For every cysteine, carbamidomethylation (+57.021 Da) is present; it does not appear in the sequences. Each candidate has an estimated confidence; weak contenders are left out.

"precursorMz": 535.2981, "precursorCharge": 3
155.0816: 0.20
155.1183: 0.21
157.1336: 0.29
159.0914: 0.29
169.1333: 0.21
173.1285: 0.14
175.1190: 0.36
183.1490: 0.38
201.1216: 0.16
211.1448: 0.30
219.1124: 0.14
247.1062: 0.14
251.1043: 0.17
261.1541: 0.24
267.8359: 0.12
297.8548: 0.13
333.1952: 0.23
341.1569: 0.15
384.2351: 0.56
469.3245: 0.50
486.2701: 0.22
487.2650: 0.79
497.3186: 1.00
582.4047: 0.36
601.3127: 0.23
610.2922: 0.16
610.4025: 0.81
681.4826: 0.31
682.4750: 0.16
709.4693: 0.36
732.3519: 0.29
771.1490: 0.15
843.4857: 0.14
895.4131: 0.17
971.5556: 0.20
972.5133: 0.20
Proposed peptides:
- RLNLLVYMNPGWK, firm, 99%
Modified residues: none
Chemical formula: C75H118N20O17S
Bond coverage: 8 of 12
Protein: Prolyl 4-hydroxylase alpha subunit Fe(2+) 2OG dioxygenase domain-containing protein (Rmet_2547, Q1LKA2)
Taxon: Cupriavidus metallidurans
Measured neutral mass: 1602.872 Da
Order not shown by the fragments: R1-N3, P10-G11, W12-K13
Assignments:
mz,ion
333.1952,y2
487.2650,y4
601.3127,y5
732.3519,y6
895.4131,y7
384.2351,b3
497.3186,b4
610.4025,b5
709.4693,b6
469.3245,a4
582.4047,a5
155.0816,int(PG)
159.0914,Imm-W

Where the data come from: Sample: Cupriavidus metallidurans CH34. Proteins were cut into peptides with trypsin. Setup: Orbitrap Exploris 480, HCD.